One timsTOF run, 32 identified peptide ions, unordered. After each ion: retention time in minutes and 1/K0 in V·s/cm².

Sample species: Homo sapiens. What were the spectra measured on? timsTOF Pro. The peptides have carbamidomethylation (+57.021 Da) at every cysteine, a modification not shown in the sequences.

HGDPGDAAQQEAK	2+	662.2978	11.2	0.933
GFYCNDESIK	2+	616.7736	35.4	0.926
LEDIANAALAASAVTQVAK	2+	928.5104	77.0	1.157
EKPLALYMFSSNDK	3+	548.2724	60.4	0.818
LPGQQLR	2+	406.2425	24.9	0.777
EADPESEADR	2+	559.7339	17.4	0.877
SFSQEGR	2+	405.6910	3.2	0.760
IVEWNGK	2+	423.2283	29.2	0.775
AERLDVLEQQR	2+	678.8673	56.6	1.009
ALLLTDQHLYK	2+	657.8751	49.9	1.007
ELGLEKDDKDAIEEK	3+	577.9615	33.7	0.901
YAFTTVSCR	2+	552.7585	37.7	0.891
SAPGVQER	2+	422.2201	7.9	0.764
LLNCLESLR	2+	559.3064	55.6	0.906
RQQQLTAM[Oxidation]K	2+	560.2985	12.5	0.881
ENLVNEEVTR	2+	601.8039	35.3	0.921
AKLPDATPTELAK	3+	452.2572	38.4	0.811
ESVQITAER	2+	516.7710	27.6	0.849
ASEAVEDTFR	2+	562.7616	33.4	0.877
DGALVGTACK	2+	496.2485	25.6	0.837
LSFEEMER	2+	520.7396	46.3	0.878
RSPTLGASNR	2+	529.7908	4.3	0.851
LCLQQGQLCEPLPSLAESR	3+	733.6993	71.3	0.900
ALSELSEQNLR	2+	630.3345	42.1	0.965
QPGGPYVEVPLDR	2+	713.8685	54.7	0.991
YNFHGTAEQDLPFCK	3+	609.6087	51.8	0.842
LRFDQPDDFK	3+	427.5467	43.7	0.783
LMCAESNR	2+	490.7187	15.8	0.844
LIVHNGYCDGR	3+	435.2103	25.2	0.777
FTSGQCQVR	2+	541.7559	18.3	0.859
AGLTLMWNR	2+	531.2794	61.7	0.872
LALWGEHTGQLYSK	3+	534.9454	53.3	0.789